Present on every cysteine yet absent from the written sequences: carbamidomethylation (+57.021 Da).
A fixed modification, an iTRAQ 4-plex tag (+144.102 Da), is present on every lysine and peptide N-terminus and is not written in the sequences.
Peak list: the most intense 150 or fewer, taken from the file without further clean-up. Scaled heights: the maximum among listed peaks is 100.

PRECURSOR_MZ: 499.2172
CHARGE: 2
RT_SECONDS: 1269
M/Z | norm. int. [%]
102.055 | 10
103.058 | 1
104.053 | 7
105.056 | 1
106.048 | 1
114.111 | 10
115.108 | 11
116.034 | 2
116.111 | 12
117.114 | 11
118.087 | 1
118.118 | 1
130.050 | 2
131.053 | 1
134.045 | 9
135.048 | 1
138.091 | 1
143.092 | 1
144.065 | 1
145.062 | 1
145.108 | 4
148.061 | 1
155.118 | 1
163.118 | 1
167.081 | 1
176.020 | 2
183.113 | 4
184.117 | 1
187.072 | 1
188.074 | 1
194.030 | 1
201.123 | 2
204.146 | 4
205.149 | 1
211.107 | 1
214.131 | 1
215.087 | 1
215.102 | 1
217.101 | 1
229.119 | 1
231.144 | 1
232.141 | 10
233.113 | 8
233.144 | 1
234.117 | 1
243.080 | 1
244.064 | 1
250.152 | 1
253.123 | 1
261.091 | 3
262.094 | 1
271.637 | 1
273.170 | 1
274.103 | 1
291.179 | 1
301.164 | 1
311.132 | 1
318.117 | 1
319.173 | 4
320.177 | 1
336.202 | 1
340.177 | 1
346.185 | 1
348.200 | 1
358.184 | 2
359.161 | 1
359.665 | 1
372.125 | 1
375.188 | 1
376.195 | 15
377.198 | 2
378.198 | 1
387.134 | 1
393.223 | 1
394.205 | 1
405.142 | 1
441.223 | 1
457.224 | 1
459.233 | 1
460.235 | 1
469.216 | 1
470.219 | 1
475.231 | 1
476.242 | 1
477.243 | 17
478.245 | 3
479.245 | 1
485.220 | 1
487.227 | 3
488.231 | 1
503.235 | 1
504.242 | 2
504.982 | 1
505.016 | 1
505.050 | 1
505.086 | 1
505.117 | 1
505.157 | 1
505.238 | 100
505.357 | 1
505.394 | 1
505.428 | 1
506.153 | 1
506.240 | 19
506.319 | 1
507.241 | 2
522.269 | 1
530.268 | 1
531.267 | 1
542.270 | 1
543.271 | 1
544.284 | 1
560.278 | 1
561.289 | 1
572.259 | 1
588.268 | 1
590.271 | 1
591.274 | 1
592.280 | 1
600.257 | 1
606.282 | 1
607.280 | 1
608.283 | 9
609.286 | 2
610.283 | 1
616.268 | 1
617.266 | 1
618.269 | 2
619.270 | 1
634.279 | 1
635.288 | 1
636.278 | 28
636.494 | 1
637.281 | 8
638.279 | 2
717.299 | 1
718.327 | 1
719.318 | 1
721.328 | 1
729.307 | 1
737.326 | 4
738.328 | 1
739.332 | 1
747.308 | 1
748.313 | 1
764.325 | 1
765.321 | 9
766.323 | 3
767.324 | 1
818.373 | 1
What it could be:
#1 SSGEMEVD | 99%
Modifications: only the fixed ones
Formula: C36[13C]3H64N9[15N]O18S
Precursor error: +0.7 ppm
Explained intensity: 85%
Bond coverage: 7 of 7
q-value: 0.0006
Neutral mass: 996.420 Da
Assignments:
mz,ion
102.055,imm E
103.058,imm E 13C
104.053,imm M
105.056,imm M 13C
114.111,reporter ion
115.108,reporter ion
116.034,y_1-H2O
116.111,reporter ion
117.114,reporter ion
118.118,reporter ion 13C
134.045,y_1
135.048,y_1 13C
145.062,internal SG
145.108,whole tag
187.072,internal GE
201.123,internal EV-CO
204.146,a_1
205.149,a_1 13C
211.107,internal EV-H2O
215.102,y_2-H2O
229.119,internal EV
232.141,b_1
233.113,y_2
233.144,b_1 13C
234.117,y_2 13C
243.080,internal EM-H2O
261.091,internal EM
262.094,internal EM 13C
274.103,internal SGE
291.179,a_2
301.164,b_2-H2O
319.173,b_2
320.177,b_2 13C
348.200,a_3
358.184,b_3-H2O
376.195,b_3
377.198,b_3 13C
378.198,b_3 13C2
405.142,internal SGEM
477.243,a_4
478.245,a_4 13C
479.245,a_4 13C2
487.227,b_4-H2O
488.231,b_4-H2O 13C
505.238,b_4
608.283,a_5
609.286,a_5 13C
618.269,b_5-H2O
619.270,b_5-H2O 13C
636.278,b_5
637.281,b_5 13C
638.279,b_5 13C2
737.326,a_6
738.328,a_6 13C
739.332,a_6 13C2
747.308,b_6-H2O
748.313,b_6-H2O 13C
765.321,b_6
766.323,b_6 13C
767.324,b_6 13C2

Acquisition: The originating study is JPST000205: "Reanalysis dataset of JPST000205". The biological material was derived from Homo sapiens. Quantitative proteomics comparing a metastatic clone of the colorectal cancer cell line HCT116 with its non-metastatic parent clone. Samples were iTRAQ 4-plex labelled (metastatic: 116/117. Sample conditions: strain: HCT116; material: cells; health: colorectal cancer; itraq mix: metastatic clone (116, 117) vs non-metastatic parent clone (114, 115). Peptides were produced with trypsin as the protease. Mass spectrometer: LTQ Orbitrap Velos.